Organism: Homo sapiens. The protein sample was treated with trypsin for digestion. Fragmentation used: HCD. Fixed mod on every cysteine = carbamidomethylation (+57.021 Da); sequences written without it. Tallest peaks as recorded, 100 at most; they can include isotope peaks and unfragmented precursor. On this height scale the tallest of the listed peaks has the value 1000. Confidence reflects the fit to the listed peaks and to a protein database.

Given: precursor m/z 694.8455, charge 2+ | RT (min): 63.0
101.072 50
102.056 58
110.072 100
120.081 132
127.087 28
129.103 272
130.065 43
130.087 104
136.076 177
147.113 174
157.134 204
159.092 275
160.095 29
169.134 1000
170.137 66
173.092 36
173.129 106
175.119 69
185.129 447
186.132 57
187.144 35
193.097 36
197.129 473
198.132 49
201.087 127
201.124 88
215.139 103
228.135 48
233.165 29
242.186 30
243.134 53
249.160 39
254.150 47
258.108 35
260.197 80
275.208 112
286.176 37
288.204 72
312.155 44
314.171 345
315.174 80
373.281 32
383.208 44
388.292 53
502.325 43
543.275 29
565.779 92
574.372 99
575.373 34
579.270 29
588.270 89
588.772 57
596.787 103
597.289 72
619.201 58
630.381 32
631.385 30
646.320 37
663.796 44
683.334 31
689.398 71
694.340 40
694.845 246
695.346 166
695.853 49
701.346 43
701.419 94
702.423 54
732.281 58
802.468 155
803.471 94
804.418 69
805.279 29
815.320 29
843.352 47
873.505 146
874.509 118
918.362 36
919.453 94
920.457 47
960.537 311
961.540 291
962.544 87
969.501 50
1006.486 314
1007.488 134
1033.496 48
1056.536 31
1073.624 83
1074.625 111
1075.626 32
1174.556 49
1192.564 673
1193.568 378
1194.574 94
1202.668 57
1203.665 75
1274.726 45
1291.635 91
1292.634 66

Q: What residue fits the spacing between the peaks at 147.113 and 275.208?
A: The gap equals 128.095 and corresponds to lysine (K), which has a residue mass of 128.095.

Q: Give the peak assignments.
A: 147.113 is y1, 275.208 is y2, 388.292 is y3, 574.372 is y4, 689.398 is y5, 804.418 is y6, 919.453 is y7, 1006.486 is y8, 1192.564 is y9, 596.787 is y9++, 1291.635 is y10, 646.320 is y10++, 197.129 is b2, 383.208 is b3, 815.320 is b7, 129.103 is y1-H2O, 130.087 is y1-NH3, 1174.556 is y9-H2O, 588.270 is y9-NH3++, 169.134 is a2, 694.845 is precursor++, 242.186 is internal LK, 159.092 is immonium W, 160.095 is immonium W iso1, 170.137 is a2 iso1, 198.132 is b2 iso1, 575.373 is y4 iso1, 588.772 is y9-NH3++ iso1, 597.289 is y9++ iso1, 695.346 is precursor++ iso1, 695.853 is precursor++ iso2, 920.457 is y7 iso1, 1007.488 is y8 iso1, 1193.568 is y9 iso1, 1194.574 is y9 iso2, 1292.634 is y10 iso1

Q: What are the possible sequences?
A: PVWSDDDWLKK
Posterior probability: 99%
Probably mixed in: IAELSATAQEIIK [z=2] - 185.129 is b2, 260.197 is y2, 314.171 is b3, 373.281 is y3, 502.325 is y4, 630.381 is y5, 701.419 is y6, 802.468 is y7, 873.505 is y8, 960.537 is y9, 1073.624 is y10, 1202.668 is y11